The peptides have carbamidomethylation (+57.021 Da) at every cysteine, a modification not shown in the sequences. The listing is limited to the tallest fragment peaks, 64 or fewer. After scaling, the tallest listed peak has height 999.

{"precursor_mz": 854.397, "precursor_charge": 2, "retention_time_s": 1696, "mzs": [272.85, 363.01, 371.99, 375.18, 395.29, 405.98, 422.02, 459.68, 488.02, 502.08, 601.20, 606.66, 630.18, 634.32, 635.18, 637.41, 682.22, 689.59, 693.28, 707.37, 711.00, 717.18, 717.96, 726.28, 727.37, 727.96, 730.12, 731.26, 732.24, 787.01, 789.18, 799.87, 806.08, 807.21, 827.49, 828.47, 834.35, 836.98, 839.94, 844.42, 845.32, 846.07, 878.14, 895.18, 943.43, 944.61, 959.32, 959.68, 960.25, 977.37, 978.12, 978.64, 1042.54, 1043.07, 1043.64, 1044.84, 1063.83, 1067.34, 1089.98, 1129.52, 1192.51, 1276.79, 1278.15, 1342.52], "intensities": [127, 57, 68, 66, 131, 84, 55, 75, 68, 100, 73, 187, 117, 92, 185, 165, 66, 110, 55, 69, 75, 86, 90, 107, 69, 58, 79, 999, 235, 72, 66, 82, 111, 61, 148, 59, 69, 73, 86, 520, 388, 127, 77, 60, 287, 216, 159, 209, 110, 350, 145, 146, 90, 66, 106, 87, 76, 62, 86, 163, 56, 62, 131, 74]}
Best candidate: GDSGDM[Oxidation]SVVLPSDSLGR
Probability: 90%
Lower-ranked matches: none
Modifications: oxidation on M6
Calculated monoisotopic mass: 1706.7781 Da
Cleavages seen: 6 of 16
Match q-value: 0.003
Protein: PRIT domain-containing protein (A0AAU7BBB6)
Observed mass: 1706.779 Da
Peak labels: 634.32 [y6], 731.26 [y7], 844.42 [y8], 943.43 [y9], 1042.54 [y10], 1129.52 [y11], 977.37 [b10], 959.32 [b10-H2O], 732.24 [y7 isotope], 944.61 [y9 isotope]

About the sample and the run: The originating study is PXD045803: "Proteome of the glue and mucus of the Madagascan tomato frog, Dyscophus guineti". The sample was sourced from Dyscophus guineti. Conditions of this sample: time: adult. The protein sample was treated with trypsin for digestion. Instrument used: Q Exactive. Fragment tolerance: 0.5 m/z.